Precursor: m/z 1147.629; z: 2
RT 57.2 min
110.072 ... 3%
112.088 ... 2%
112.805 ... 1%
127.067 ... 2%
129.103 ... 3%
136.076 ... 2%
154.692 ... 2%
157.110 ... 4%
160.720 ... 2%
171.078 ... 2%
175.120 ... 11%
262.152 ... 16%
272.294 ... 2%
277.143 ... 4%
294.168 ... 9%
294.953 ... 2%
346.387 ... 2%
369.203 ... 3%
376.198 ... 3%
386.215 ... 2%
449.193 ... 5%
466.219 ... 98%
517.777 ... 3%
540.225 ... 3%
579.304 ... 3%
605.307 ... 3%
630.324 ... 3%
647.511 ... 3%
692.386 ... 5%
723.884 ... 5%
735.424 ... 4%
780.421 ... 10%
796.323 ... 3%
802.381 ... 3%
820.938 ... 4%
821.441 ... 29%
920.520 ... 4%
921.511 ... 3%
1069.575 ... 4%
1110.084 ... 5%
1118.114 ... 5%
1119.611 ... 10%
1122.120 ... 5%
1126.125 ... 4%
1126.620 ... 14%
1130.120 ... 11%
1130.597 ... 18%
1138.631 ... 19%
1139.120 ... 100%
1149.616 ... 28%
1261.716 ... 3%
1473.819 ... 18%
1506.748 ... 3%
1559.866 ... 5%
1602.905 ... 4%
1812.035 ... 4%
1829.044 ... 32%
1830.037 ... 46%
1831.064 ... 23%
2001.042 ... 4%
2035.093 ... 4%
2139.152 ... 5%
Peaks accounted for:
- precursor-NH3²⁺, 1139.120
- b4, 466.219
- y16 isotope, 1830.037
- y16, 1829.044
- b7, 821.441
- precursor-H2O²⁺, 1138.631
- y13, 1473.819
- b10-NH3, 1130.597
- y2, 262.152
- y1, 175.120
- b14²⁺, 780.421
- b2, 294.168
- b6, 692.386
- b13²⁺, 723.884
- b4-NH3, 449.193
- b14, 1559.866
- y19²⁺, 1069.575
- y16-NH3, 1812.035
- b2-NH3, 277.143
- y1-H2O, 157.110
- y6, 735.424
- b5, 579.304
- y5-NH3, 605.307
- H immonium, 110.072
- y3, 376.198
- R-NH3 immonium, 112.088
Assignment: RHGDLLEVNLQNGILFVNSR
Match confidence: confident
Modified residues: none
Bond coverage: 11 of 19

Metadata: The biological material was derived from Homo sapiens. Protease: trypsin. How were the ions fragmented? By HCD.